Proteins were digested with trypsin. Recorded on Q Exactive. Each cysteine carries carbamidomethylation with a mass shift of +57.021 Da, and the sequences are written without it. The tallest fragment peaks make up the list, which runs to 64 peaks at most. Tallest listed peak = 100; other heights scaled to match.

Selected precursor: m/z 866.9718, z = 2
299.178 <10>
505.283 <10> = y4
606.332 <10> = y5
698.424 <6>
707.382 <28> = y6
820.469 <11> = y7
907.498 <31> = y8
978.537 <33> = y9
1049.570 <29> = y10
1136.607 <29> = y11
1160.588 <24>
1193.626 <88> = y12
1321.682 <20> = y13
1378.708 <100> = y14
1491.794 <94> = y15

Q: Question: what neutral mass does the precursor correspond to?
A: The expression (m/z − 1.00728) × 2 evaluates to 1731.929 Da.

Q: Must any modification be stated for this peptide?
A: Modifications to report: none.

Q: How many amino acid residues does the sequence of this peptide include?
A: It contains 17 residues.

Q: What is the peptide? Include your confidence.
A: IQLGQGSAASITTNMLK
Assignment confidence: very strong

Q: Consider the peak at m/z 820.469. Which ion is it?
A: m/z 820.469, ion y7, the last 7 residues (ITTNMLK), charge 1+.

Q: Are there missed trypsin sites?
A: None were missed.

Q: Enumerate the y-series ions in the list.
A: y4, y5, y6, y7, y8, y9, y10, y11, y12, y13, y14 and y15.

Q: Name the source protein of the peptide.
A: Mitochondrial dicarboxylate/tricarboxylate transporter DTC (DTC, Q9C5M0), residues 42 to 58 (not unique: other genes encoding it, 1).